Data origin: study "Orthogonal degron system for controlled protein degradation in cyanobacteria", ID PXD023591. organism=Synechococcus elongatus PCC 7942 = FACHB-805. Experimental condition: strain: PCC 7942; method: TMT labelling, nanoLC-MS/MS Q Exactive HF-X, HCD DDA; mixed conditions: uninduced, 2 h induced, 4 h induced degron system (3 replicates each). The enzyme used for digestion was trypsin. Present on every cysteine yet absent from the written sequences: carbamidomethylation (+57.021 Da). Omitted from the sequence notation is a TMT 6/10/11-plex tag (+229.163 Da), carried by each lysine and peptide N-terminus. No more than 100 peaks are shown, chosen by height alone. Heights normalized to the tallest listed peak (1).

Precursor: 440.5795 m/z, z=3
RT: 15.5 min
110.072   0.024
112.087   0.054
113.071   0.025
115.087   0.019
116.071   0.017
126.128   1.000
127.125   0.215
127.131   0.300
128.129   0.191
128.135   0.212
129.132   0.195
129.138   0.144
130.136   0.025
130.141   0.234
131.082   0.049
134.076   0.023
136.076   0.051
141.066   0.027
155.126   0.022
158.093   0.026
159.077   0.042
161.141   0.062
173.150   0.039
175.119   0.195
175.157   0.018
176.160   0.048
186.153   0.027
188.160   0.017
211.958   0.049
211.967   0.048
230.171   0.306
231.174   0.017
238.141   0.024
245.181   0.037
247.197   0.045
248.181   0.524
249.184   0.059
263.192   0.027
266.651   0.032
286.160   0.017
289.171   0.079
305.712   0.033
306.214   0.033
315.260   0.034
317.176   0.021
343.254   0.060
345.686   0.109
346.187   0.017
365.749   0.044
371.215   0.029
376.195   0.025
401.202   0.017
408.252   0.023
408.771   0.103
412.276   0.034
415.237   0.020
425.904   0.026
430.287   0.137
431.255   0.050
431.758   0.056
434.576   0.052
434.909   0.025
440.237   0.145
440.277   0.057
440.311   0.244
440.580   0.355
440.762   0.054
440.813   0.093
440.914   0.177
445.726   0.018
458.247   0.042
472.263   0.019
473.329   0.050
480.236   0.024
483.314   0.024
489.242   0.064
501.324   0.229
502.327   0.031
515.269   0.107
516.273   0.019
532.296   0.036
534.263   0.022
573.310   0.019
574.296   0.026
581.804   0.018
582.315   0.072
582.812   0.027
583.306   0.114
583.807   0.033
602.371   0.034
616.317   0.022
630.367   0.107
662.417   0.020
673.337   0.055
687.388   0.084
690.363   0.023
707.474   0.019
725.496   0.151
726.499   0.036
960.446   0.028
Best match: LSAEGTGSGRR 99%
Modified residues: only the fixed ones
Mass error: +0.8 ppm
Matched intensity: 64%
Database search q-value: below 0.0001
From protein: Carboxysome shell protein CcmK4 (ccmK4, Q31RK2)
Fragment ions: 175.119 (y1), 238.141 (y4^2), 532.296 (y5), 266.651 (y5^2), 317.176 (y6^2), 690.363 (y7), 345.686 (y7^2), 445.726 (y9^2), 489.242 (y10^2), 343.254 (b1), 430.287 (b2), 501.324 (b3), 630.367 (b4), 687.388 (b5), 573.310 (b10^2), 158.093 (y1-NH3), 371.215 (y3-NH3), 458.247 (y4-NH3), 515.269 (y5-NH3), 616.317 (y6-NH3), 673.337 (y7-NH3), 401.202 (y8-H2O^2), 960.446 (y10-NH3), 480.236 (y10-H2O^2), 412.276 (b2-H2O), 483.314 (b3-H2O), 315.260 (a1), 473.329 (a3), 602.371 (a4), 434.576 (parent-H2O^3), 440.580 (parent^3), 112.087 (imm(R-NH3)), 230.171 (whole tag), 126.128 (reporter), 127.125 (reporter), 127.131 (reporter), 128.129 (reporter), 128.135 (reporter), 129.132 (reporter), 129.138 (reporter), 130.136 (reporter), 130.141 (reporter), 231.174 (whole tag M+1), 346.187 (y7^2 M+1), 434.909 (parent-H2O^3 M+1), 440.914 (parent^3 M+1), 502.327 (b3 M+1), 516.273 (y5-NH3 M+1)